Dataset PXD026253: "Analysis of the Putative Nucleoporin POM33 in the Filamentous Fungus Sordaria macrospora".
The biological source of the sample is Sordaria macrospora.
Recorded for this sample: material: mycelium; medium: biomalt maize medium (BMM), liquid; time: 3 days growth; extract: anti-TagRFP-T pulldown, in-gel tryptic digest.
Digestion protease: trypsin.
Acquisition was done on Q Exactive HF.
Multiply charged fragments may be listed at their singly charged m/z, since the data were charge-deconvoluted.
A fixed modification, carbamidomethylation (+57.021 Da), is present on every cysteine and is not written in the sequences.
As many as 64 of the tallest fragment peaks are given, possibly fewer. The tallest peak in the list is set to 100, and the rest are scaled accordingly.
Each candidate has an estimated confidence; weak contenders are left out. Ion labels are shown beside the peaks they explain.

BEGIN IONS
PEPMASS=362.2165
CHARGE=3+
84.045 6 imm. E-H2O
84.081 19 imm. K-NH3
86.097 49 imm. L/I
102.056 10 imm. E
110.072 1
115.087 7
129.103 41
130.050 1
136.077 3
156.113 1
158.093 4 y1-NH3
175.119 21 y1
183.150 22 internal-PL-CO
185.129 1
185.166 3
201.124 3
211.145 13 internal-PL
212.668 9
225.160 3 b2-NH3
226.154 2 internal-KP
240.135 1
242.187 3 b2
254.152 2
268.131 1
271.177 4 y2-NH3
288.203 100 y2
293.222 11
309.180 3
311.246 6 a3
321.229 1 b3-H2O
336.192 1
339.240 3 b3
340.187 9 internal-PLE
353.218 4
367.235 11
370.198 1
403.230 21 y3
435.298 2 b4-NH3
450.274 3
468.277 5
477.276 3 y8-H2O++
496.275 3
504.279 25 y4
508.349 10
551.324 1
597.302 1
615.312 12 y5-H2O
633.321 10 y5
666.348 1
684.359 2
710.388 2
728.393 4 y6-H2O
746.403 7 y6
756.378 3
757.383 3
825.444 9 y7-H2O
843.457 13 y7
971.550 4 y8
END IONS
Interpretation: LKPLETDLR
Certainty: 99%
Mods: none | Formula: C48H85N13O15 | Precursor mass error: -1.0 ppm | Bond coverage: 8 of 8 | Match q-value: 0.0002 | From protein: GOLD domain-containing protein (SMACR_04031, A0A8S8ZSP5) | Protein positions: 142-150 | Organism: Sordaria macrospora | Measured neutral mass: 1083.628 Da | Order not fixed by the main ion series: none